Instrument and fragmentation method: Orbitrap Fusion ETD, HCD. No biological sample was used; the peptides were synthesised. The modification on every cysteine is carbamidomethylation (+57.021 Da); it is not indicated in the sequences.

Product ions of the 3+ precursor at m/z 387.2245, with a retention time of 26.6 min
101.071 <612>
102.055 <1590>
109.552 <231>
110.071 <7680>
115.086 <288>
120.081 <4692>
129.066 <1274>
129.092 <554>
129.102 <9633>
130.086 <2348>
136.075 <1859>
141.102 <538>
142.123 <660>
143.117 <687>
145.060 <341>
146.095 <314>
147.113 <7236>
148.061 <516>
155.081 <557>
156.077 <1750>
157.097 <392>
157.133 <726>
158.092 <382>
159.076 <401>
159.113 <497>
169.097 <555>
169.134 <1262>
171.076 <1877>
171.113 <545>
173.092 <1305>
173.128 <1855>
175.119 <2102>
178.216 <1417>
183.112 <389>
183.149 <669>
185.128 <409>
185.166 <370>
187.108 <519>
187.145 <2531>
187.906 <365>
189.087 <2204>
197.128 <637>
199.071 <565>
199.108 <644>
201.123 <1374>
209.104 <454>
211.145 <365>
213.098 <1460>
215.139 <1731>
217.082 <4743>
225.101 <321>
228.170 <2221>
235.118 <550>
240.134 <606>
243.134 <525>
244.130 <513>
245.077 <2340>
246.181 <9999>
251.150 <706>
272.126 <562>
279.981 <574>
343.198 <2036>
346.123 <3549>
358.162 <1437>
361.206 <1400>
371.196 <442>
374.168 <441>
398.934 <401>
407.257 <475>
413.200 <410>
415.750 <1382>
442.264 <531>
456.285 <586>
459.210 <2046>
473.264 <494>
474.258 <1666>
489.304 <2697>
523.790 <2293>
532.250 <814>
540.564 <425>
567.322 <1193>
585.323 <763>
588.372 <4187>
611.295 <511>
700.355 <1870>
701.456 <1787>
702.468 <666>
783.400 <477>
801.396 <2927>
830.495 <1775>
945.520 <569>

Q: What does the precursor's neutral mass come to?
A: 1158.652 Da, obtained as 3 × (m/z − 1.00728).

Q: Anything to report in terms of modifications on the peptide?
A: Nope.

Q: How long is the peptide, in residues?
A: Peptide length = 10 residues.

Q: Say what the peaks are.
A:
147.113,y1 +K
246.181,y2 +V
361.206,y3 +D
489.304,y4 +K
588.372,y5 +V
701.456,y6 +I
830.495,y7 +E
415.750,y7^2
945.520,y8 +D
473.264,y8^2
523.790,y9^2 +T
215.139,b2 +LT
459.210,b4 +DE
129.102,y1-H2O
130.086,y1-NH3
228.170,y2-H2O
343.198,y3-H2O
197.128,b2-H2O
187.145,a2
346.123,int TDE
358.162,int DEI
442.264,int VKDV
456.285,int IVKD
102.055,Imm-E
702.468,y6+i

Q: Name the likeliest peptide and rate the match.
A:
#1 LTDEIVKDVK 99%

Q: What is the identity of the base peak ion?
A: For m/z 246.181, the assignment is y2: the last 2 residues (VK), charge 1+.

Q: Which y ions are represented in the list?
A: y1, y2, y3, y4, y5, y6, y7, y8 and y9.

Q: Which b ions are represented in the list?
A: b2 and b4.